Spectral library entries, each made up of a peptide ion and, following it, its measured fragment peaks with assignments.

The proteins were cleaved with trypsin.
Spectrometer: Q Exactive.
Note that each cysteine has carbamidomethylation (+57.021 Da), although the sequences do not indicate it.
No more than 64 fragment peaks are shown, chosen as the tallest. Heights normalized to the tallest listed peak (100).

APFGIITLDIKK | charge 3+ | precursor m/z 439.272
120.0795 37 imm. F
122.9506 4
129.1027 100 y1-H2O
130.0870 4 y1-NH3
132.0812 9
141.1023 25 a2
143.1179 8
147.1127 15 y1
169.0966 10 b2
187.1439 15
194.1630 4
199.1818 3
201.1238 3
209.1642 4
215.1393 12
217.1332 23
242.1870 9
245.1282 18
257.1969 5 y2-H2O
275.2084 29 y2
298.1573 7 b3-H2O
302.1505 49 int(PFG)
330.1663 25 int(TLD)
373.1866 5 b4
387.2382 25
388.2917 21 y3
415.2346 17 int(PFGI)
442.6940 5
442.7451 5
443.2507 6 int(ITLD)
458.2760 18 a5
486.2727 8 b5
503.3194 22 y4
616.3995 9 y5
717.4532 9 y6
1188.9392 6
Confidence: confident, 99%

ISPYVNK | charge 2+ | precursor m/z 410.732
101.0709 14
102.0549 4
104.0535 5
110.0715 6
116.0717 3
120.0811 7
125.1075 3
128.1072 9
129.0665 3
129.1025 82 y1-H2O
130.0867 21 y1-NH3
136.0760 48 imm. Y
143.0818 42
147.1130 36 y1
155.1181 3
157.0970 12 int(SP-CO)
158.0924 3
167.0813 3 int(SP-H2O)
173.1286 88 a2
174.6341 3
175.1191 14
181.0090 3
185.0921 5 int(SP)
191.0854 17
201.1230 28 b2
207.1132 4
209.0914 6
214.1195 5 int(VN)
219.0796 3
225.1345 2
226.1182 23
233.1288 82 int(PY-CO)
235.1441 18 int(YV-CO)
243.1447 10 y2-H2O
244.1289 26 y2-NH3
261.1229 99 int(PY)
261.1549 89 y2
263.1382 13 int(YV)
293.1548 3
313.6507 3
325.1865 3
330.1445 5 int(SPY-H2O)
332.1579 3
342.2137 3 y3-H2O
343.1945 4 y3-NH3
345.1870 3 y6-H2O++
348.1550 22 int(SPY)
360.1907 14 int(PYV)
360.2280 41 y3
377.1815 4 int(YVN)
402.2480 4
444.3992 7
474.2329 6 int(PYVN)
475.2206 5
483.8261 3
492.2470 5
506.2660 4 y4-NH3
523.2887 56 y4
531.2886 4
602.3259 32
620.3409 100 y5
662.3302 3
707.3654 7 y6
738.0699 4
Confidence: confident, 99%

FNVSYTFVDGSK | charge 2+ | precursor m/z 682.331
102.0555 1
110.0715 3
120.0812 100 imm. F
129.1024 7 y1-H2O
130.0864 4 y1-NH3
136.0759 10 imm. Y
141.1019 2
147.1133 5 y1
159.0922 6
169.0971 3 int(VS-H2O)
175.0865 5
175.1188 2
186.1236 9 int(NV-CO)
187.1075 2 int(VS)
205.1015 3
214.1189 3 int(NV)
217.0975 23
219.1491 1 int(FV-CO)
221.1282 4 int(TF-CO)
223.1074 4 int(SY-CO)
228.0658 1
231.1137 1 int(TF-H2O)
234.1235 6 a2
234.1447 3 y2
245.0926 14 b2-NH3
247.1079 2
247.1447 1 int(FV)
249.1233 5 int(TF)
251.1028 4 int(SY)
255.1461 1
262.1189 51 b2
273.1570 1 y3-H2O
283.1397 1
284.1236 3
291.1665 18 y3
316.1664 5
334.1401 7 int(SYT-H2O)
352.1507 4 int(SYT)
361.1897 1 b3
388.1837 1 y4-H2O
394.1739 2
403.2000 2
406.1940 18 y4
413.1820 4
431.1963 1 b4-NH3
463.2177 1 int(TFVD)
481.2079 5
487.2567 2 y5-H2O
505.2631 11 y5
562.2675 1
580.2797 1
598.2874 1
652.3306 10 y6
753.3776 11 y7
763.4012 1
764.4138 1
782.3474 1
879.4036 3
916.4370 8 y8
1003.4723 15 y9
1102.5448 2 y10
1103.5280 2
1103.7631 1
1217.2095 1
Confidence: confident, 99%